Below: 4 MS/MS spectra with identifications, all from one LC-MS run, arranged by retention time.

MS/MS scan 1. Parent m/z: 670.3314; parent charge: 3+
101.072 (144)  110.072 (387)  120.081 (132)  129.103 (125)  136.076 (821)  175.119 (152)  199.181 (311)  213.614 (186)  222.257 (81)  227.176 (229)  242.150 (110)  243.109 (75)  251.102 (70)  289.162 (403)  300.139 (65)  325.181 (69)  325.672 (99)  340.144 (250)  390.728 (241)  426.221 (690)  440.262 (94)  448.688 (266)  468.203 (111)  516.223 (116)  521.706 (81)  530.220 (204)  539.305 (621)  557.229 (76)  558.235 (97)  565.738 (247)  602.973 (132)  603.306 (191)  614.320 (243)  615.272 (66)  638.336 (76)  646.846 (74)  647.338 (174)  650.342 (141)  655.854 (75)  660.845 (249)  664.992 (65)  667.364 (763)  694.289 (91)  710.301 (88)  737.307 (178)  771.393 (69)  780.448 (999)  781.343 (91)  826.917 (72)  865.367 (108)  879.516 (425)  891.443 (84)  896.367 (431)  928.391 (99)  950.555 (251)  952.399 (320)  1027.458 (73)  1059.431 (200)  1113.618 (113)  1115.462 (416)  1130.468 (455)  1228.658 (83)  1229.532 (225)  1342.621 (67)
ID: MAHQNQADYAVLQLHGGR
Confidence in the match: secure
Alternative assignments: none found
Formula: C85H133N29O26S; Mass error: +1.3 ppm; Organism: Homo sapiens
Explained peaks:
175.119: y1
289.162: y3
426.221: y4
213.614: y4++
539.305: y5
667.364: y6
780.448: y7
390.728: y7++
879.516: y8
440.262: y8++
950.555: y9
1113.618: y10
650.342: y12++
771.393: y14++
602.973: y16+++
340.144: b3
468.203: b4
710.301: b6
781.343: b7
896.367: b8
448.688: b8++
1059.431: b9
530.220: b9++
1130.468: b10
565.738: b10++
1229.532: b11
615.272: b11++
1342.621: b12
325.672: y6-NH3++
826.917: y15-NH3++
521.706: b9-NH3++
557.229: b10-NH3++
242.150: int LQ
243.109: int QN
101.072: immonium Q
110.072: immonium H
136.076: immonium Y
603.306: y16+++ 13C

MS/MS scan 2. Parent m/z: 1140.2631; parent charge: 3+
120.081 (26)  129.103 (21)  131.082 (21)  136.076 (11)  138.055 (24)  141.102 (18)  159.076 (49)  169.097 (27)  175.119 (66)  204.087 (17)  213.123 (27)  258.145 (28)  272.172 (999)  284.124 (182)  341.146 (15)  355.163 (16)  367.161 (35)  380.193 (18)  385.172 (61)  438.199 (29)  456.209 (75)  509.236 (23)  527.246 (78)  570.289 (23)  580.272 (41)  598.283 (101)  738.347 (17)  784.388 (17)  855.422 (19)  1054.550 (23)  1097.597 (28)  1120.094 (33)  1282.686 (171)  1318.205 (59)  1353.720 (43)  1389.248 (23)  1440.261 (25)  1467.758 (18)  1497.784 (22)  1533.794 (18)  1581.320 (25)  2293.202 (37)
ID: SAVPADTAAAPEVGPVLRPLYMDVQATTPLDPR
Confidence in the match: probable
Alternative assignments: none found
Formula: C151H244N40O48S; Mass error: +2.1 ppm; Organism: Homo sapiens
Explained peaks:
175.119: y1
272.172: y2
1097.597: y10
1120.094: y20++
1282.686: y23++
1318.205: y24++
1353.720: y25++
1389.248: y26++
1581.320: y30++
1054.550: y30+++
159.076: b2
258.145: b3
784.388: b9
855.422: b10
131.082: a2
141.102: int PA-CO
169.097: int PA
284.124: int PAD
385.172: int PADT
456.209: int PADTA
527.246: int PADTAA
136.076: immonium Y

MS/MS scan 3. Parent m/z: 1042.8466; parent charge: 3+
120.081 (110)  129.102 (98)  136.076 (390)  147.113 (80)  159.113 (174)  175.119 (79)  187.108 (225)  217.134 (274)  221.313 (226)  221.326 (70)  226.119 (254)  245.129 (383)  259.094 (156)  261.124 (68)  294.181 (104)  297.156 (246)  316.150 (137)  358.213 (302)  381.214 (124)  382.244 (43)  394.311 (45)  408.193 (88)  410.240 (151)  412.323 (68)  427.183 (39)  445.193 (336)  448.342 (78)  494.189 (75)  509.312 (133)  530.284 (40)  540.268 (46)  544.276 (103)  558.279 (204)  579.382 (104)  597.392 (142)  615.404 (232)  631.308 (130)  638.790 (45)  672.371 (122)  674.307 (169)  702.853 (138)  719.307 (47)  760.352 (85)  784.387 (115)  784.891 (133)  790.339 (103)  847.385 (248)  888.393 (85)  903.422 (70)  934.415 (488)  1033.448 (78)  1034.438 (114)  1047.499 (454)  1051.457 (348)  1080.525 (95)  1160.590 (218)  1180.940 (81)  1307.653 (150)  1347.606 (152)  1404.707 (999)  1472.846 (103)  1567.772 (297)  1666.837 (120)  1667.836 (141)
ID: SVEEITDNYPQAIVYPFIISSESYSFK
Confidence in the match: secure
Alternative assignments: none found
Formula: C145H212N30O47; Mass error: +1.9 ppm; Organism: Homo sapiens
Explained peaks:
147.113: y1
294.181: y2
381.214: y3
544.276: y4
631.308: y5
760.352: y6
847.385: y7
934.415: y8
1047.499: y9
1160.590: y10
1307.653: y11
1404.707: y12
702.853: y12++
1567.772: y13
784.387: y13++
1666.837: y14
187.108: b2
316.150: b3
445.193: b4
558.279: b5
888.393: b8
1051.457: b9
1347.606: b12
129.102: y1-H2O
427.183: b4-H2O
540.268: b5-H2O
1033.448: b9-H2O
1034.438: b9-NH3
159.113: a2
530.284: a5
217.134: int PF-CO
226.119: int PQ
245.129: int PF
259.094: int EE
261.124: int YP
297.156: int PQA
358.213: int PFI
408.193: int YPF
410.240: int PQAI
494.189: int TDNY
509.312: int PQAIV
672.371: int PQAIVY
120.081: immonium F
136.076: immonium Y
784.891: y13++ 13C
1667.836: y14 13C

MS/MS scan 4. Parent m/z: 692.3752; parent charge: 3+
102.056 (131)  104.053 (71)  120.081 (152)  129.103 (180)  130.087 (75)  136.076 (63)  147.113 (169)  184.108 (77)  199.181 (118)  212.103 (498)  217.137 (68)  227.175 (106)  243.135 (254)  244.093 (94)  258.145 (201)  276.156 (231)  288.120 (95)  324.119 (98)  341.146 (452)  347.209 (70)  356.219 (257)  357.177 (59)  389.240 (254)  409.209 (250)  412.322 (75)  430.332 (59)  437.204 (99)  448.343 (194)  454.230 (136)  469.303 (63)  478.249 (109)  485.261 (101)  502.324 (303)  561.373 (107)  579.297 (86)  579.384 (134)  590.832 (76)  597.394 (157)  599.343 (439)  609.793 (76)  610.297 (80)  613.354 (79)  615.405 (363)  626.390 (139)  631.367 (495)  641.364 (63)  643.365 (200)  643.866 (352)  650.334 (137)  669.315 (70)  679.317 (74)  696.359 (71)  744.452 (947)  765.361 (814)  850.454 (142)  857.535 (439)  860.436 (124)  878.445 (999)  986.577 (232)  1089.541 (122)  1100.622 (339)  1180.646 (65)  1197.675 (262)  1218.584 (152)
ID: KAFMTADLPNELIELLEK
Confidence in the match: secure
Alternative assignments: none found
Formula: C94H155N21O29S; Mass error: +0.8 ppm
Explained peaks:
147.113: y1
276.156: y2
389.240: y3
502.324: y4
631.367: y5
744.452: y6
857.535: y7
986.577: y8
1100.622: y9
1197.675: y10
599.343: y10++
347.209: b3
478.249: b4
579.297: b5
650.334: b6
765.361: b7
878.445: b8
1089.541: b10
1218.584: b11
609.793: b11++
129.103: y1-H2O
130.087: y1-NH3
258.145: y2-H2O
613.354: y5-H2O
1180.646: y10-NH3
590.832: y10-NH3++
860.436: b8-H2O
850.454: a8
184.108: int PN-CO
199.181: int LI-CO
212.103: int PN
227.175: int LI
243.135: int EL
244.093: int NE
288.120: int TAD
341.146: int PNE
356.219: int ELI
357.177: int NEL
454.230: int LPNE
469.303: int LIEL
485.261: int ELIE
696.359: int PNELIE
102.056: immonium E
104.053: immonium M
120.081: immonium F
610.297: b11++ 13C

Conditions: The sample under study is from Homo sapiens. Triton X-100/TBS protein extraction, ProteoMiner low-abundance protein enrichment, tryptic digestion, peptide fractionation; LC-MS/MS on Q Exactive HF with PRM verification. The sample: material: kidney tissue; method: LC-MS/MS, Q Exactive HF. Fragmentation technique: HCD.